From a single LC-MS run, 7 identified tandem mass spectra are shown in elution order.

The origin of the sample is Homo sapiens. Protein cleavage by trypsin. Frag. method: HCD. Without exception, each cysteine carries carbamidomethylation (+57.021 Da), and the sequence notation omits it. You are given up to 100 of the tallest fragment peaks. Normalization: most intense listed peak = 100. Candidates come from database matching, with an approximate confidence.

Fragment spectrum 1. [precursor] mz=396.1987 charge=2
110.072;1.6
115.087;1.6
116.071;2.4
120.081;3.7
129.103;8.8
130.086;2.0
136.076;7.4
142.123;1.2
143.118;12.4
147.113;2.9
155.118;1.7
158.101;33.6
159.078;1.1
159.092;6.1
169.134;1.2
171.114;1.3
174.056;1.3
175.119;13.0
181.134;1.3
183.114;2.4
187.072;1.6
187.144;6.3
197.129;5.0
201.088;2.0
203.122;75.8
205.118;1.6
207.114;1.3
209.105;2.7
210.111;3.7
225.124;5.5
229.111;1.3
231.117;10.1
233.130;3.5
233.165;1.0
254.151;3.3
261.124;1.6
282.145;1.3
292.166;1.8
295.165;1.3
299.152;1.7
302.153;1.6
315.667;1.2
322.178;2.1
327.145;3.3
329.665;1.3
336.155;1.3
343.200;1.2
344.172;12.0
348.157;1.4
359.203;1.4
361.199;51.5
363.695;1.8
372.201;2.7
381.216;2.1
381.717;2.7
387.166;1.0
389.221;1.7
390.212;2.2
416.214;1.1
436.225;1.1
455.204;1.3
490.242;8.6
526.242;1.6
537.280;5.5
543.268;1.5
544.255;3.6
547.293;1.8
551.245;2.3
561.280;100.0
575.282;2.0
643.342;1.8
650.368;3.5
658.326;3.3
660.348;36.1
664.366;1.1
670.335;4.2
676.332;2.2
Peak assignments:
mz,ion
175.119,y1+
361.199,y2+
490.242,y3+
561.280,y4+
660.348,y5+
231.117,b2+
302.153,b3+
344.172,y2-NH3+
543.268,y4-H2O+
544.255,y4-NH3+
203.122,a2+
143.118,internal VA-CO
171.114,internal VA
201.088,internal AE
387.166,internal AEW
159.092,imm W
Potential peptides:
  MVAEWR - confident
Precursor neutral mass: 790.383 Da

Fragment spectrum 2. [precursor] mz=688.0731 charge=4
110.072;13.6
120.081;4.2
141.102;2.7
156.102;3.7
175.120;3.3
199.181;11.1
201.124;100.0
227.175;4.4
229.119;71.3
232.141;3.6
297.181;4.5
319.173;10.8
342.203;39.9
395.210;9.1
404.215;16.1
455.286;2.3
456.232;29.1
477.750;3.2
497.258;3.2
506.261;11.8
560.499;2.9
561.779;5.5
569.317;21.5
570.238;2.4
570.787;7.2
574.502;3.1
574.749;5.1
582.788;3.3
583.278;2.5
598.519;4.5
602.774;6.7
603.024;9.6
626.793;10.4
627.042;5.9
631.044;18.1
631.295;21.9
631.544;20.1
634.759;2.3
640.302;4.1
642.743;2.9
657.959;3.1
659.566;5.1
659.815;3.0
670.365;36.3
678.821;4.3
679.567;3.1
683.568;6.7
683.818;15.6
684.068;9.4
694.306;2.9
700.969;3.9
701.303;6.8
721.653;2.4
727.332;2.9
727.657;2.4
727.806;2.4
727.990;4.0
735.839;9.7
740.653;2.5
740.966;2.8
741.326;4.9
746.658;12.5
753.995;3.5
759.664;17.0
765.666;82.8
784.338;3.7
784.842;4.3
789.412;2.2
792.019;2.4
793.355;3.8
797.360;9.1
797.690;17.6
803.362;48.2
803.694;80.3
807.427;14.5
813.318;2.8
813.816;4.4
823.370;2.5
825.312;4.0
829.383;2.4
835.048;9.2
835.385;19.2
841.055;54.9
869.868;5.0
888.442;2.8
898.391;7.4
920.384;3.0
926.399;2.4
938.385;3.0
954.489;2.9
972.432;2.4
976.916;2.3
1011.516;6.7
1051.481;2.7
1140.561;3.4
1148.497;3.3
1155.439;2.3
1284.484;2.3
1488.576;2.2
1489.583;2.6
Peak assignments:
mz,ion
175.120,y1+
232.141,y2+
319.173,y3+
456.232,y4+
569.317,y5+
670.365,y6+
807.427,y7+
404.215,y7++
954.489,y8+
477.750,y8++
1011.516,y9+
506.261,y9++
1140.561,y10+
570.787,y10++
678.821,y12++
735.839,y13++
793.355,y14++
657.959,y17+++
700.969,y18+++
746.658,y19+++
765.666,y20+++
803.362,y21+++
602.774,y21++++
841.055,y22+++
631.044,y22++++
229.119,b2+
342.203,b3+
455.286,b4+
582.788,b10++
640.302,b11++
898.391,b16++
727.657,b19+++
789.412,y7-H2O+
395.210,y7-H2O++
497.258,y9-H2O++
561.779,y10-H2O++
626.793,y11-NH3++
727.332,y13-NH3++
784.842,y14-NH3++
631.295,b11-H2O++
201.124,a2+
683.568,p-H2O++++
683.818,p-NH3++++
199.181,internal IL-CO
227.175,internal IL
110.072,imm H
120.081,imm F
603.024,y21++++ M+1
684.068,p-NH3++++ M+1
701.303,y18+++ M+1
727.990,b19+++ M+1
803.694,y21+++ M+1
Potential peptides:
  DILIGHERDDDNSEEGFHTIHSGR - confident
Precursor neutral mass: 2748.263 Da

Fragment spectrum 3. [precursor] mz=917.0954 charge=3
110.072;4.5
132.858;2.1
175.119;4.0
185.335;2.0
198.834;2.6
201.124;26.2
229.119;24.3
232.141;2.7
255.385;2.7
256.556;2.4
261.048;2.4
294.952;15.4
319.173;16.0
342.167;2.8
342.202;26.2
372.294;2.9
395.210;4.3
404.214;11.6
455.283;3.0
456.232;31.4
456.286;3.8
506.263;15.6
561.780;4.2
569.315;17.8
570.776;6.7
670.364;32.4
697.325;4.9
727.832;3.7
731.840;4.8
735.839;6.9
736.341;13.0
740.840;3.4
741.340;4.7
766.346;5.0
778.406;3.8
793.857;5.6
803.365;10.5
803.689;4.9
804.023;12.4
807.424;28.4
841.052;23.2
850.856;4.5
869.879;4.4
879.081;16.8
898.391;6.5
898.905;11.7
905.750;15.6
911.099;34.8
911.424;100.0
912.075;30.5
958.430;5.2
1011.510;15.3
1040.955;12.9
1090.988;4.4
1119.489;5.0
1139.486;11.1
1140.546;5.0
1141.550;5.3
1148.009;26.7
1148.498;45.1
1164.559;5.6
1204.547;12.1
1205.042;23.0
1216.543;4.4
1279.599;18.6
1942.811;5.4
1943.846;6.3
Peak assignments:
mz,ion
175.119,y1+
232.141,y2+
319.173,y3+
456.232,y4+
569.315,y5+
670.364,y6+
807.424,y7+
404.214,y7++
1011.510,y9+
506.263,y9++
1140.546,y10+
570.776,y10++
735.839,y13++
850.856,y15++
1119.489,y19++
1148.009,y20++
1204.547,y21++
803.365,y21+++
841.052,y22+++
229.119,b2+
342.202,b3+
455.283,b4+
778.406,b7+
1164.559,b10+
1279.599,b11+
697.325,b12++
740.840,b13++
869.879,b15++
898.391,b16++
1942.811,b17+
1090.988,b19++
395.210,y7-H2O++
561.780,y10-H2O++
1139.486,y20-NH3++
731.840,b13-H2O++
201.124,a2+
911.099,p-H2O+++
911.424,p-NH3+++
110.072,imm H
741.340,b13++ M+1
1141.550,y10+ M+1
1205.042,y21++ M+1
Potential peptides:
  DILIGHERDDDNSEEGFHTIHSGR - confident
Precursor neutral mass: 2748.264 Da

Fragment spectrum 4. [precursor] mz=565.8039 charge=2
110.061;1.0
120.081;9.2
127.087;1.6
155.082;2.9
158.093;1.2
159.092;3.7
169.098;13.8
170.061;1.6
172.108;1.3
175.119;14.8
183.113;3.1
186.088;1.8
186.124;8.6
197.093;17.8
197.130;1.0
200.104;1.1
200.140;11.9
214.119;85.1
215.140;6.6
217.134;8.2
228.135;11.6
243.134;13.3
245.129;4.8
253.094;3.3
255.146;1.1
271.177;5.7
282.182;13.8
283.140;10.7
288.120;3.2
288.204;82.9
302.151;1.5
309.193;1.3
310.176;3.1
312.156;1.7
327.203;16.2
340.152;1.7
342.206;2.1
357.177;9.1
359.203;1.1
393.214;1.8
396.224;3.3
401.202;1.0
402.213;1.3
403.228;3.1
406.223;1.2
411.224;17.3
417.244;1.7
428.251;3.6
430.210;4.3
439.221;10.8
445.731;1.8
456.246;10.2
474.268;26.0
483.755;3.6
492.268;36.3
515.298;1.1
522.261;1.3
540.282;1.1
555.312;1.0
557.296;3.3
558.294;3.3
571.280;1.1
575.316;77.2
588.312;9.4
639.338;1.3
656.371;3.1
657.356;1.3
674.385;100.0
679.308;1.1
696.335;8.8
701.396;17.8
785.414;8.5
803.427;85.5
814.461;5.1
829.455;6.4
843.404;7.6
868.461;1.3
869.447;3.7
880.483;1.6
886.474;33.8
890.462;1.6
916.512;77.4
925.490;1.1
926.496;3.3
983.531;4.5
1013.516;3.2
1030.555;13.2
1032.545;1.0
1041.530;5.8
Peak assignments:
mz,ion
175.119,y1+
288.204,y2+
417.244,y3+
474.268,y4+
575.316,y5+
674.385,y6+
803.427,y7+
916.512,y8+
1030.555,y9+
214.119,b2+
327.203,b3+
456.246,b4+
555.312,b5+
158.093,y1-NH3+
271.177,y2-NH3+
558.294,y5-NH3+
657.356,y6-NH3+
785.414,y7-H2O+
393.214,y7-H2O++
197.093,b2-NH3+
309.193,b3-H2O+
310.176,b3-NH3+
439.221,b4-NH3+
639.338,b6-NH3+
186.124,a2+
428.251,a4+
200.140,internal NL-CO
215.140,internal LE-CO
228.135,internal NL
243.134,internal LE
288.120,internal TGE
357.177,internal NLE
401.202,internal TGEI
Potential peptides:
  VNLEVTGEIR as its M+1 isotope - probable
Precursor neutral mass: 1129.593 Da (M+1 peak)

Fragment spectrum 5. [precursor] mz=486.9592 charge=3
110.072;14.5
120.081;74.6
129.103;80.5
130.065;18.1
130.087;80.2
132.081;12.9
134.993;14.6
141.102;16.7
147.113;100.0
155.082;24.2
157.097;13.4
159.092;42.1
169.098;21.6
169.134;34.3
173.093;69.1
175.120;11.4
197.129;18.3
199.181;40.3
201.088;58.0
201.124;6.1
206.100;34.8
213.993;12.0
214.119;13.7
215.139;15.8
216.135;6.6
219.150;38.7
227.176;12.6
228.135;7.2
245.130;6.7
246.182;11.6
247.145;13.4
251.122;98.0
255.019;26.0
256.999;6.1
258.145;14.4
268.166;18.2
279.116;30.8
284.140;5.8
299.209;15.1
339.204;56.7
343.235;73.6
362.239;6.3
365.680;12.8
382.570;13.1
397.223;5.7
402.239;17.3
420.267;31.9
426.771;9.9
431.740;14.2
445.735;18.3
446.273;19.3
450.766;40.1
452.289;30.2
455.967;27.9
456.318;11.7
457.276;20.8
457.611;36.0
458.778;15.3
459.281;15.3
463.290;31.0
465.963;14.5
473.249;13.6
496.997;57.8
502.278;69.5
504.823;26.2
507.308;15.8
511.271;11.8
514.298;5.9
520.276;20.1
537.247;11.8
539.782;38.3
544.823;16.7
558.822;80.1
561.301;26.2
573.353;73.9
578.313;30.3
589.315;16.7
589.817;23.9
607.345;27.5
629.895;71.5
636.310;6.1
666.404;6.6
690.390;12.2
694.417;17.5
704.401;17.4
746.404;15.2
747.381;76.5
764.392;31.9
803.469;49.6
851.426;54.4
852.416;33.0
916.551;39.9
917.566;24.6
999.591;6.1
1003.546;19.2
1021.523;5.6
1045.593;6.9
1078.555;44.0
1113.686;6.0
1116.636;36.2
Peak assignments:
mz,ion
147.113,y1+
246.182,y2+
343.235,y3+
456.318,y4+
426.771,y7++
504.823,y8++
573.353,y9++
382.570,y9+++
629.895,y10++
420.267,y10+++
694.417,y11++
201.088,b2+
445.735,b7++
1003.546,b8+
502.278,b8++
1116.636,b9+
558.822,b9++
607.345,b10++
129.103,y1-H2O+
130.087,y1-NH3+
173.093,a2+
397.223,internal PWL
110.072,imm H
159.092,imm W
Potential peptides:
  AELHRPWLLPVK - confident
Precursor neutral mass: 1457.856 Da

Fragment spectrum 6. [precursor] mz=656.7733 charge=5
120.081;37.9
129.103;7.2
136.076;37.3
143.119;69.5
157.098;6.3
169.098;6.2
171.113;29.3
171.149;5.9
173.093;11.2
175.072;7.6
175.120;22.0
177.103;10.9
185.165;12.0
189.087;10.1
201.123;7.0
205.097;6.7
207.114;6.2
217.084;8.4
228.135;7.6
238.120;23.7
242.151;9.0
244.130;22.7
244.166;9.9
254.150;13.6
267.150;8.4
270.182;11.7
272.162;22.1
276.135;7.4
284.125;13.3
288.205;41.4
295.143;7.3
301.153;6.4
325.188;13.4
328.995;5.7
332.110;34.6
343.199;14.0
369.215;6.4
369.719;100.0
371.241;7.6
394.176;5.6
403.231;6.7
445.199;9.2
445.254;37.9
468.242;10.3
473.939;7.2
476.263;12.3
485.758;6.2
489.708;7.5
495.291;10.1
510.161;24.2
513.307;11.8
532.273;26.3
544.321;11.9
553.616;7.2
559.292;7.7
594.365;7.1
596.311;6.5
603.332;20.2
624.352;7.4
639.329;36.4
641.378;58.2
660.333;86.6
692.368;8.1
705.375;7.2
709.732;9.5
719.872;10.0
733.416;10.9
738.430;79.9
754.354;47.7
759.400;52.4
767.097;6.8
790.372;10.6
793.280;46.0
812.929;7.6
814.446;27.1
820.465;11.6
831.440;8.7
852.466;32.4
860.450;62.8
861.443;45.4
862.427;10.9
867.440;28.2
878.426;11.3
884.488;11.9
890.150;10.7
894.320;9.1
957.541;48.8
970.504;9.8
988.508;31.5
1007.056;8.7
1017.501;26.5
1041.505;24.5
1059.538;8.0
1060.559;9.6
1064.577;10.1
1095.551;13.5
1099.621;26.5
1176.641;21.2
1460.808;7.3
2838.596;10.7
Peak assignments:
mz,ion
175.120,y1+
445.254,y4+
544.321,y5+
641.378,y6+
738.430,y7+
369.719,y7++
957.541,y18++
709.732,y20+++
1099.621,y21++
733.416,y21+++
814.446,y24+++
852.466,y25+++
890.150,y26+++
171.113,b2+
272.162,b3+
343.199,b4+
513.307,b6+
624.352,y6-NH3+
1064.577,y10-NH3+
1460.808,y29-NH3++
254.150,b3-H2O+
325.188,b4-H2O+
495.291,b6-H2O+
594.365,b7-H2O+
143.119,a2+
244.166,a3+
242.151,internal AAV
244.130,internal TAA
270.182,internal AVV
371.241,internal TLR
136.076,imm Y
Potential peptides:
  GITAAVVINGSVANVGGTLRYKGETLPPVGVNR - confident
Precursor neutral mass: 3278.830 Da

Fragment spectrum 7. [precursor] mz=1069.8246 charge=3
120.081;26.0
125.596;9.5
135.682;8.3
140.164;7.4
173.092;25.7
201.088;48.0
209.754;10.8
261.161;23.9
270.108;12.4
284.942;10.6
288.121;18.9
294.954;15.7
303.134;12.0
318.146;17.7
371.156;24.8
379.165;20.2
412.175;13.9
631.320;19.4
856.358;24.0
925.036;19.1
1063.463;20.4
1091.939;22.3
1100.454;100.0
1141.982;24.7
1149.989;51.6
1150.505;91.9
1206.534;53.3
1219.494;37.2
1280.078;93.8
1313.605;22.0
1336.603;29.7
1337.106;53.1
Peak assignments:
mz,ion
856.358,y7+
1219.494,y10+
1100.454,y18++
1149.989,y19++
1206.534,y20++
1280.078,y21++
1336.603,y22++
201.088,b2+
288.121,b3+
1091.939,y18-NH3++
270.108,b3-H2O+
371.156,b4-H2O+
631.320,b6-H2O+
173.092,a2+
261.161,internal FL
120.081,imm F
1337.106,y22++ M+1
Potential peptides:
  AESTFLFLVGQDDHNWKSEFYAN[+0.9840]EACK - probable
Precursor neutral mass: 3206.452 Da